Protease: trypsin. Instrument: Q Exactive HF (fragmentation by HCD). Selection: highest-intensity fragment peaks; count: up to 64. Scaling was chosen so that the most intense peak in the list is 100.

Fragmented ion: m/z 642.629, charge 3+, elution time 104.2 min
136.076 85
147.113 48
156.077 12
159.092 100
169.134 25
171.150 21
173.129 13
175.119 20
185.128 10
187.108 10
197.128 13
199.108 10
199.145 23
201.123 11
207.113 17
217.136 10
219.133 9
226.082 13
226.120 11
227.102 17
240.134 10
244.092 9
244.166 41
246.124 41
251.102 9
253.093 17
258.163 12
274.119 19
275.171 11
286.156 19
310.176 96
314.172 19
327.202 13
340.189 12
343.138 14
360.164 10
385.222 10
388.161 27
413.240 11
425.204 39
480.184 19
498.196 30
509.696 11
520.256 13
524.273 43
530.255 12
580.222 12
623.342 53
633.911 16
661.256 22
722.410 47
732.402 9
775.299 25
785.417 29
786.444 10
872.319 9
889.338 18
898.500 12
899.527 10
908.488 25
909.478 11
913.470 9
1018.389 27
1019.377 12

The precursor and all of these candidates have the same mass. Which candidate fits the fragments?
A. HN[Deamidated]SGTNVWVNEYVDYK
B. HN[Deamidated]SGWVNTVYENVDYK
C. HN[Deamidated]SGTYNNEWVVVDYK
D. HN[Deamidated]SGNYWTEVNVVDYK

C, that is, HN[Deamidated]SGTYNNEWVVVDYK. A count of matched b and y ions gives 6 for A, 5 for B, 14 for C and 6 for D.

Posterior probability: 0.98
Peak labels:
147.113 y1
310.176 y2
425.204 y3
524.273 y4
623.342 y5
722.410 y6
908.488 y7
253.093 b2
498.196 b5
661.256 b6
775.299 b7
889.338 b8
1018.389 b9
509.696 b9^2
480.184 b5-H2O
872.319 b8-NH3
171.150 VV-CO internal
199.145 VV internal
226.082 NE-H2O internal
244.092 NE internal
286.156 WV internal
314.172 VVD internal
385.222 WVV internal
413.240 VVVD internal
136.076 imm. Y
159.092 imm. W